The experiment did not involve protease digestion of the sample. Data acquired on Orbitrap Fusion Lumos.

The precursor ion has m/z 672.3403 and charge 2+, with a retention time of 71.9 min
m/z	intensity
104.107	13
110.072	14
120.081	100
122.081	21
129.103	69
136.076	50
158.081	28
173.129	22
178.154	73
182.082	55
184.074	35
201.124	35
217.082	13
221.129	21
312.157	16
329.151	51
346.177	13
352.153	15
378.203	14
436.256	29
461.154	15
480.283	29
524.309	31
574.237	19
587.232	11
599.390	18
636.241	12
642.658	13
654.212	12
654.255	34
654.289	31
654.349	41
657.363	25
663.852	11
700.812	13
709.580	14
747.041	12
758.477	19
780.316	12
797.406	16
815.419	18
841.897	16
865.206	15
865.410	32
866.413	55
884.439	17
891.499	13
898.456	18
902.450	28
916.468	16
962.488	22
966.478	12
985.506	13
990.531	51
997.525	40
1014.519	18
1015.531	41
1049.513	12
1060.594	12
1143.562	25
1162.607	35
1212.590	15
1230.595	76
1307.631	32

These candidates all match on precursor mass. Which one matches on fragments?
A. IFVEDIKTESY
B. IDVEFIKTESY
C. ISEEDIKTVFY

ISEEDIKTVFY (C). Looking at matched b and y ions, we get 3 for A, 3 for B and 12 for C.

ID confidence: 99%
Fragment annotation: F immonium = 120.08; y10 = 1230.60; y1 = 182.08; y2 = 329.15; Y immonium = 136.08; b9 = 1015.53; b9-H2O = 997.53; b10 = 1162.61; b2 = 201.12; y9 = 1143.56; y5 = 657.36; a2 = 173.13; b5 = 574.24; b8-H2O = 898.46; y8 = 1014.52; b7 = 815.42; b7-H2O = 797.41; b3-H2O = 312.16; b8 = 916.47; y10-H2O = 1212.59; int SEED = 461.15; int SE = 217.08